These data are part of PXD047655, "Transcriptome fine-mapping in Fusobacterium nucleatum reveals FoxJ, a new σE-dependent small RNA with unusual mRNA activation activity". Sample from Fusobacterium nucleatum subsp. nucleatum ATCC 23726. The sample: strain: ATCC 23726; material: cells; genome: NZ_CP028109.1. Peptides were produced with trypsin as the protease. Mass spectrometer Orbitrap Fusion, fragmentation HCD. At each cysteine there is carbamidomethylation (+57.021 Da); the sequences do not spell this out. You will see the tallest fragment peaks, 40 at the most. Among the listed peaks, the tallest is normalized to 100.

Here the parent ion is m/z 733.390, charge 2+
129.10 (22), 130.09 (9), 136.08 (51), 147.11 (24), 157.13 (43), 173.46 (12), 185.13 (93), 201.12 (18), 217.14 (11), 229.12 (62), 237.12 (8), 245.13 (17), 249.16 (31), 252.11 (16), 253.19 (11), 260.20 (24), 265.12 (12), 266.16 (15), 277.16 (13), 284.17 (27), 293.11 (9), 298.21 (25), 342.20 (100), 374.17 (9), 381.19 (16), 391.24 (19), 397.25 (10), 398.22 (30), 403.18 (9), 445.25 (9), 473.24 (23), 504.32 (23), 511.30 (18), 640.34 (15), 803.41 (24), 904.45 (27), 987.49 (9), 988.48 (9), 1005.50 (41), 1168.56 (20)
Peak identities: 147.11 is y1 +K, 284.17 is y2 +H, 398.22 is y3 +N, 511.30 is y4 +I, 640.34 is y5 +E, 803.41 is y6 +Y, 904.45 is y7 +T, 1005.50 is y8 +T, 1168.56 is y9 +Y, 185.13 is b2 +LA, 298.21 is b3 +L, 129.10 is y1-H2O, 130.09 is y1-NH3, 266.16 is y2-H2O, 381.19 is y3-NH3, 987.49 is y8-H2O, 988.48 is y8-NH3, 157.13 is a2, 237.12 is internal-YT-CO, 249.16 is internal-LY-CO, 252.11 is internal-NH, 265.12 is internal-YT, 277.16 is internal-LY, 293.11 is internal-YE, 136.08 is immonium Y
Possible sequences:
1) LALYTTYEINHK: 99%
Modified residues: none | Chemical formula: C68H104N16O20 | Matched intensity: 63% | Bond coverage: 10 of 11 | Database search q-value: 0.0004 | Protein match: MORN repeat protein (HMPREF0397_1393, D5RDV8) | Residues: 169-180 | Species: Fusobacterium nucleatum